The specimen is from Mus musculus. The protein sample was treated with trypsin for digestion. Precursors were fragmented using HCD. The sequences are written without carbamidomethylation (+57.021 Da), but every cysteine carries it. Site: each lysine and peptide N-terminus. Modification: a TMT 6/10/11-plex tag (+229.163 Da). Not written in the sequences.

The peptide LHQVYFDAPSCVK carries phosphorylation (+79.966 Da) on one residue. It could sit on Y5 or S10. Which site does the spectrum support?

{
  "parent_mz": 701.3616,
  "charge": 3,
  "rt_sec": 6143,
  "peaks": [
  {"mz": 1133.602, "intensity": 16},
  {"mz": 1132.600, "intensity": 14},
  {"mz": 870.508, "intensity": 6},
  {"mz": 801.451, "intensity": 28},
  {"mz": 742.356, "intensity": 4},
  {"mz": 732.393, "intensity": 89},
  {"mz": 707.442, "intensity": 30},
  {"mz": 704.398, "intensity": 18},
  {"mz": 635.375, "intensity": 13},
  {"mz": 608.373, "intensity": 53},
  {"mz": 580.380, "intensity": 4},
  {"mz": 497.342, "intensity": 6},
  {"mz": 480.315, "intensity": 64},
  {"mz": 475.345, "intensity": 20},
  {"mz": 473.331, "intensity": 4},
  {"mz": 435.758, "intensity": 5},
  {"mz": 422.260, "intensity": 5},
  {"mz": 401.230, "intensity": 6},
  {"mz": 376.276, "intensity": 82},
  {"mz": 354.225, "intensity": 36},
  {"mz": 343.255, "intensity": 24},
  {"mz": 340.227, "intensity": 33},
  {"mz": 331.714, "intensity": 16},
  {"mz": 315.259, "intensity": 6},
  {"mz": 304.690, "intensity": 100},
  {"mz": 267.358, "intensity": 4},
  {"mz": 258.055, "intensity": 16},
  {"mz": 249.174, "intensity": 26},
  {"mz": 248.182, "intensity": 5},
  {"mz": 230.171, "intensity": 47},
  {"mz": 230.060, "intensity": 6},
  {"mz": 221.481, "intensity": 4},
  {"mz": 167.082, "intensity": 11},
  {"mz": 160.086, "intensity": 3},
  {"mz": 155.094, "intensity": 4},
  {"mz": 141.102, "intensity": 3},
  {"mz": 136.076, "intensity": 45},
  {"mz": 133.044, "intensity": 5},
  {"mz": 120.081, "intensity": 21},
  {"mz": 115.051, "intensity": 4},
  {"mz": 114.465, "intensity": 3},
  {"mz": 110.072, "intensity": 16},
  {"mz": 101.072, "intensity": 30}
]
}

S10 is the site: LHQVYFDAPS[+79.9663]CVK. The ion evidence from b5^2 at 435.758, b5 at 870.508 and b7 at 1132.600 matches a modified S10 and not a modification on Y5.

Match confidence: 99%
What each peak is:
101.072 → imm(Q)
110.072 → imm(H)
120.081 → imm(F)
133.044 → imm(C(cam))
136.076 → imm(Y)
230.171 → whole tag
304.690 → b3^2
315.259 → a1
343.255 → b1
354.225 → b4^2
376.276 → y1
401.230 → y5-H3PO4^2
435.758 → b5^2
475.345 → y2
480.315 → b2
580.380 → a3
608.373 → b3
635.375 → y3
704.398 → y4-H3PO4
707.442 → b4
801.451 → y5-H3PO4
870.508 → b5
1132.600 → b7
1133.602 → b7 isotope